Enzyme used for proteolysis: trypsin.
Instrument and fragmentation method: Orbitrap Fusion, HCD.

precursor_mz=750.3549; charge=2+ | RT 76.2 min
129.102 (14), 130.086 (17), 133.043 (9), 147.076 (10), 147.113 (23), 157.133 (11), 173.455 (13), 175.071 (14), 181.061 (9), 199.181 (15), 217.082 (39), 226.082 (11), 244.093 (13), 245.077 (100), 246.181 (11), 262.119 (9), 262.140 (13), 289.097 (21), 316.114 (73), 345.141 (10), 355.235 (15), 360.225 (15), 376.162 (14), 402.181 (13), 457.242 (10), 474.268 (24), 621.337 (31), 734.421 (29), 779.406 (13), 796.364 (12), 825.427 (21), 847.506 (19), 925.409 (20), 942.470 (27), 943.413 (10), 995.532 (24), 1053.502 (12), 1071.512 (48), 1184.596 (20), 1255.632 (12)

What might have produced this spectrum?
#1 DEAIEYFRDVDK (near certain)

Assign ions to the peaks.
245.077 b2+ | 316.114 b3+ | 1071.512 y8+ | 217.082 a2+ | 942.470 y7+ | 147.113 y1+ | 1184.596 y9+ | 130.086 y1-NH3+ | 129.102 y1-H2O+ | 779.406 y6+ | 262.140 y2+ | 1053.502 y8-H2O+ | 1255.632 y10+
Probably mixed in: SSSTC(cam)QLLFNNVK/2 at m/z 749.37, with 175.071 b2+ | 246.181 y2+ | 360.225 y3+ | 474.268 y4+ | 621.337 y5+ | 734.421 y6+ | 847.506 y7+